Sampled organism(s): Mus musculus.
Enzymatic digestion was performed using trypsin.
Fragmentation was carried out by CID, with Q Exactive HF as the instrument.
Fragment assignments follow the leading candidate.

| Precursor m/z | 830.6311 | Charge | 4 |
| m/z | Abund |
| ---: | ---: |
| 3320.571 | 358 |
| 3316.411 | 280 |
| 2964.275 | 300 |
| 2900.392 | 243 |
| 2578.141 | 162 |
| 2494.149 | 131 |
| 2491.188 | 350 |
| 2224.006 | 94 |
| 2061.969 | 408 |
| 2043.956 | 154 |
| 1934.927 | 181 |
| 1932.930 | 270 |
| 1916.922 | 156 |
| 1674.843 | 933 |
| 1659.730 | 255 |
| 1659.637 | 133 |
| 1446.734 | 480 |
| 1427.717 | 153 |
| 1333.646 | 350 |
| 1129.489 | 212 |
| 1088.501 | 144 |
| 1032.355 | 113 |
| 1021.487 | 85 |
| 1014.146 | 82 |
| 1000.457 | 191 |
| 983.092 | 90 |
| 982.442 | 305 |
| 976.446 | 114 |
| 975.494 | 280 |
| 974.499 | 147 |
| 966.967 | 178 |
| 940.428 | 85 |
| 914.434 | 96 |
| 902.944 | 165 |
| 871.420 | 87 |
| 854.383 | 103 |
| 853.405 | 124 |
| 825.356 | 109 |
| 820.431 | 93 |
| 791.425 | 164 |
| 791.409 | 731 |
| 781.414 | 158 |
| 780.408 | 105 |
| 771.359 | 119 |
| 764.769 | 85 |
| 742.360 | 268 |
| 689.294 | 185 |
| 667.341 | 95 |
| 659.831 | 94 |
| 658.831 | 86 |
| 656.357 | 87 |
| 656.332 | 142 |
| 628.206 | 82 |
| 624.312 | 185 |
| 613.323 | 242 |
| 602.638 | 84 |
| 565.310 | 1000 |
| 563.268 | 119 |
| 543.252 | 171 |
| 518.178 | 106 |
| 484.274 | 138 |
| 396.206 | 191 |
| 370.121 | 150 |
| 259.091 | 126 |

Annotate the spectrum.
- y_5, 565.310
- y_7, 791.409
- y_7++, 396.206
- y_9, 975.494
- y_12, 1333.646
- y_13, 1446.734
- y_14++, 780.408
- y_15, 1674.843
- y_17, 1932.930
- y_17++, 966.967
- y_18, 2061.969
- y_22, 2578.141
- y_25, 2964.275
- b_4, 484.274
- b_5, 613.323
- b_6, 742.360
- b_8, 1000.457
- b_9, 1129.489
- y_18-H2O, 2043.956
- b_7-H2O, 853.405
- b_7-NH3, 854.383
- b_8-H2O, 982.442
- int EE, 259.091

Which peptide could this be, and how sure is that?
ELLQEEEEEEEEEDILSRDPSPEPPSHK
Match confidence: confident